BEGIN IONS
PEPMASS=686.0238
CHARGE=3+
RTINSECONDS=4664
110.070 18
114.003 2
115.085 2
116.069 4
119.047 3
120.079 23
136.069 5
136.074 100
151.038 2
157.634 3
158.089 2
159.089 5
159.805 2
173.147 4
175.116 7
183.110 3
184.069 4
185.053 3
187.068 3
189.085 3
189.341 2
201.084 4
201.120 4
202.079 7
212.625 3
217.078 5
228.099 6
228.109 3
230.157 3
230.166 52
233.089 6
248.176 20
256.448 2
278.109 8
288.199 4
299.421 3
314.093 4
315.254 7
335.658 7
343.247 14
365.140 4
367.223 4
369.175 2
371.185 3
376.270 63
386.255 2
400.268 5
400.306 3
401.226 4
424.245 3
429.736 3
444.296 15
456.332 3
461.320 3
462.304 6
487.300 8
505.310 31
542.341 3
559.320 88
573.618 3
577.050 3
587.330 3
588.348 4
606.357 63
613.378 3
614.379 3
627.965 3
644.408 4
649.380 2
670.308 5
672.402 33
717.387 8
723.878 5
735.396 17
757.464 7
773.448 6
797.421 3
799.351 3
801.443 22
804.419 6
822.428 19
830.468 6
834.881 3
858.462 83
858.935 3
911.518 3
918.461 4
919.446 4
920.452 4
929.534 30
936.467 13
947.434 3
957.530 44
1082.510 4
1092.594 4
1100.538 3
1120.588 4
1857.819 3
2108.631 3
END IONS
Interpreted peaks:
  376.270 y1 +K[+229.1629]
  505.310 y2 +E
  606.357 y3 +T
  735.396 y4 +E
  822.428 y5 +S
  936.467 y6 +N
  343.247 b1 +[+229.1629]-L
  444.296 b2 +T
  559.320 b3 +N[+0.9840]
  672.402 b4 +L
  801.443 b5 +E
  858.462 b6 +G
  957.530 b7 +V
  1120.588 b8 +Y
  487.300 y2-H2O
  588.348 y3-H2O
  717.387 y4-H2O
  804.419 y5-H2O
  918.461 y6-H2O
  919.446 y6-NH3
  1082.510 y7-NH3
  315.254 a1
  644.408 a4
  773.448 a5
  830.468 a6
  929.534 a7
  1092.594 a8
  184.069 NS-H2O internal
  187.068 EG internal
  189.085 TN[+0.9840]-CO internal
  202.079 NS internal
  217.078 TN[+0.9840] internal
  278.109 YN internal
  365.140 YNS internal
  136.074 Imm-Y
  230.166 cleaved tag
  920.452 y6-NH3 iso1
First choice: [+229.1629]-LTN[+0.9840]LEGVYNSETEK[+229.1629]
Certainty: 99%
Modified residues: a TMT 6/10/11-plex tag on the N-terminus, deamidation on N3 and a TMT 6/10/11-plex tag on K14; Theoretical neutral mass: 2055.0778 Da; Error: -13.7 ppm; Matched intensity: 75%; Cleavages seen: 13 of 13; Protein: Unconventional myosin-Va (Myo5a, Q99104); Taxon: Mus musculus; Order not shown by the fragments: none

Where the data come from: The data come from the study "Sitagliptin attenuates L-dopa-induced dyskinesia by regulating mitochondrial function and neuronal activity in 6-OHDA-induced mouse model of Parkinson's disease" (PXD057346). Sampled organism(s): Mus musculus. The sample: run type: fraction series; material: striatum; mixed conditions: vehicle + L-dopa and sitagliptin + L-dopa; fraction: fraction 11. The enzyme used for digestion was trypsin. MS2 spectra: HCD, acquired on Orbitrap Exploris 240.